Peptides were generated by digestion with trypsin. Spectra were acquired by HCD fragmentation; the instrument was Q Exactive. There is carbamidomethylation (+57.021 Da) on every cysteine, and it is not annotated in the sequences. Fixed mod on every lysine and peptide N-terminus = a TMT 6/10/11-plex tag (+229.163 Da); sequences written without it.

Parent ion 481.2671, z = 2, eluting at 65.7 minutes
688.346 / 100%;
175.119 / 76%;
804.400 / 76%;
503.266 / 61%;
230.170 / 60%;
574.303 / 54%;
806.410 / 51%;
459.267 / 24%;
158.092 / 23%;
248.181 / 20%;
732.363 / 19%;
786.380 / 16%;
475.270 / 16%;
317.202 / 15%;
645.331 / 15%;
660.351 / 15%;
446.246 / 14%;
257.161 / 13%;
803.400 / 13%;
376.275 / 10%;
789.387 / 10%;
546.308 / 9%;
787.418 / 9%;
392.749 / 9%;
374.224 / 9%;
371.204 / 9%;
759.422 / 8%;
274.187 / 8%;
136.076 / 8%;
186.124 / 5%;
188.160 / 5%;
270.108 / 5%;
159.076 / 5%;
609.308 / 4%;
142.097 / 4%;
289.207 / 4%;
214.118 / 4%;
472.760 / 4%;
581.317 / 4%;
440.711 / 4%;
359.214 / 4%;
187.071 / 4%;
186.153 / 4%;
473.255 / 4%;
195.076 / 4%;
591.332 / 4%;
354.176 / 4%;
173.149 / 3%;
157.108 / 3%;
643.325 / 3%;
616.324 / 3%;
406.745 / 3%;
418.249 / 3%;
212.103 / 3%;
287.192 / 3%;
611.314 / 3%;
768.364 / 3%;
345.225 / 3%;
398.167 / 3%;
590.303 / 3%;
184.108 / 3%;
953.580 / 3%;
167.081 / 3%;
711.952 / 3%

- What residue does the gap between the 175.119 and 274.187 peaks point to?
  The spacing comes out at 99.068. That corresponds to valine (V), residue mass 99.068.

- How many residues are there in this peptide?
  7 residues.

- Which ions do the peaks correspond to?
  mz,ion
175.12,y(1)
274.19,y(2)
459.27,y(4)
645.33,y(6)
317.20,b(1)
374.22,b(2)
503.27,b(3)
574.30,b(4)
688.35,b(5)
787.42,b(6)
157.11,y(1)-H2O
158.09,y(1)-NH3
257.16,y(2)-NH3
371.20,y(3)-NH3
289.21,a(1)
475.27,a(3)
546.31,a(4)
660.35,a(5)
759.42,a(6)
159.08,int GE-CO
186.12,int NV-CO
187.07,int GE
214.12,int NV
230.17,cleaved tag

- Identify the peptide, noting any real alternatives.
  {"SGEANVR": "very strong"}

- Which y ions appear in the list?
  y1, y2, y4 and y6.

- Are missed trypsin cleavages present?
  No.

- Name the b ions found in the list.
  b1, b2, b3, b4, b5 and b6.

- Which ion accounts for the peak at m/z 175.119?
  The ion y(1) accounts for m/z 175.119: the last residue (R), charge 1+.